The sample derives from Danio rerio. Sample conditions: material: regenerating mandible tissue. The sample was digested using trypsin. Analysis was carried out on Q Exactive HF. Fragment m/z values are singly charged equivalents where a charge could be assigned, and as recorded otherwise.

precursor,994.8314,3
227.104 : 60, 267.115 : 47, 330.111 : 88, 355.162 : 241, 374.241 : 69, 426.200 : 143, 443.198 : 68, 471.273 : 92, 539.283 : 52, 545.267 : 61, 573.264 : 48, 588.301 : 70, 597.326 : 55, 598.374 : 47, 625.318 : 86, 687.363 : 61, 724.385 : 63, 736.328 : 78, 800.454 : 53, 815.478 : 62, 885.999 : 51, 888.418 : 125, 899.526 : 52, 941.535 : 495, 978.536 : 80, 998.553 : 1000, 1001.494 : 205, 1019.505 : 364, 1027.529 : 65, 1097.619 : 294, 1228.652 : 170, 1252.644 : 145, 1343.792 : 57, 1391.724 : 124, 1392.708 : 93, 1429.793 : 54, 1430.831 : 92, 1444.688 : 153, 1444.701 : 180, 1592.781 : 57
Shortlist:
* SILGGEYDALPEQAFYMVGPIEEVVQK	good
Calculated mass: 2981.4732 Da
Explained intensity: 71%
Bonds covered: 8 of 26
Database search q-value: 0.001
Measured neutral mass: 2981.472 Da
Order taken from the database: S1-L10, P11-A14, P20-V24, V25-K27
Ions assigned: [(227.104, "internal-PE"), (355.162, "internal-PEQ"), (374.241, "y3"), (426.200, "internal-PEQA"), (471.273, "y8++"), (539.283, "b6-H2O"), (573.264, "internal-PEQAF"), (687.363, "y12-H2O++"), (736.328, "internal-PEQAFY"), (888.418, "b9-H2O"), (941.535, "y8"), (998.553, "y9"), (1001.494, "b10-H2O"), (1019.505, "b10"), (1097.619, "y10"), (1228.652, "y11"), (1391.724, "y12"), (1444.701, "b14"), (1592.781, "y14-NH3")]